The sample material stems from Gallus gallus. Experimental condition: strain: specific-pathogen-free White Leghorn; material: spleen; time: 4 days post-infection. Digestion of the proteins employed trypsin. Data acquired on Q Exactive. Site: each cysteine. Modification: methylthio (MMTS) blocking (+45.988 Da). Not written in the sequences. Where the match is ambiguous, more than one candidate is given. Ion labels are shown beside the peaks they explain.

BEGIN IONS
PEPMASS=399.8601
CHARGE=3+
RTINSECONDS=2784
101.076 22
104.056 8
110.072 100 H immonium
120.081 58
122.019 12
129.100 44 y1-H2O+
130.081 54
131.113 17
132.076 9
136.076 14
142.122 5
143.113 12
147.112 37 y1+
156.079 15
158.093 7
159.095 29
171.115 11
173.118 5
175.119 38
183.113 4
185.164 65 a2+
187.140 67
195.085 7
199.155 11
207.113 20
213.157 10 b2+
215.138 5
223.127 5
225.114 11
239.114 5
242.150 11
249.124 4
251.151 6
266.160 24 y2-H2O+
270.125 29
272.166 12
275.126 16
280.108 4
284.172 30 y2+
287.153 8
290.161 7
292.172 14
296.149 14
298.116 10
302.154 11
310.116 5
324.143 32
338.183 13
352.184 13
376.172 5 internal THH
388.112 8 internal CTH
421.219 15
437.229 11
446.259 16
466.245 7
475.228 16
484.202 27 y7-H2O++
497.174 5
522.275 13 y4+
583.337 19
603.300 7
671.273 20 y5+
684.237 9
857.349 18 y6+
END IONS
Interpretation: VIQWCTHHK (very strong)
Mods: only the fixed ones
Formula: C53H80N16O12S2
Monoisotopic mass: 1196.5583 Da
Explained intensity: 34%
Bond coverage: 6 of 8
Protein match: S-phase kinase-associated protein 1 (SKP1, Q5ZKF5)
Position in protein: 58-66
Species: Gallus gallus